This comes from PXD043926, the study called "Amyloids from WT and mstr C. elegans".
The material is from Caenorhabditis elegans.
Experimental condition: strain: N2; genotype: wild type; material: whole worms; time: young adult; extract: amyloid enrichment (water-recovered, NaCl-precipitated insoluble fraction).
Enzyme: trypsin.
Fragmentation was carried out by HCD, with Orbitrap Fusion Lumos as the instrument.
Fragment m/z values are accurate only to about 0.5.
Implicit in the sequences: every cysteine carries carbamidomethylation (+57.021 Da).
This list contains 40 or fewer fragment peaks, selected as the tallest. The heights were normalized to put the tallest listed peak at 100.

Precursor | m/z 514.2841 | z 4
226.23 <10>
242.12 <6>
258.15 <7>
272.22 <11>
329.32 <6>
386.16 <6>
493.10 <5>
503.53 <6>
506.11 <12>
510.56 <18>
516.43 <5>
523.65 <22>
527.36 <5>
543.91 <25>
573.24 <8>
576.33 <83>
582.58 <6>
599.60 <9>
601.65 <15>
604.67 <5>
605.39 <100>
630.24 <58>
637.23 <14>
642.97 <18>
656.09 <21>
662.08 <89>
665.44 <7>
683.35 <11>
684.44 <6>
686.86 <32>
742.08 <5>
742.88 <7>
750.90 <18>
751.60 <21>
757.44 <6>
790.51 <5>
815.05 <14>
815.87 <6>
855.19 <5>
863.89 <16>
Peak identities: y4+ at 516.43, y9++ at 573.24, y10++ at 601.65, y11++ at 630.24, y12++ at 686.86, y13++ at 750.90, y14++ at 815.05, y14+++ at 543.91, y15++ at 863.89, y16+++ at 605.39, y18+++ at 662.08, b3+ at 242.12, b4+ at 329.32, b7+ at 683.35, y2-NH3+ at 258.15, y13-H2O++ at 742.08, b7-H2O+ at 665.44, y15+++ or b12-H2O++ at 576.33, b7+ isotope at 684.44
Ranking:
1. AGLSPKELGGVCNRVIQQK (0.99)
Theoretical neutral mass: 2053.1102 Da
From protein: Calcium-transporting ATPase (sca-1, G5EEK8)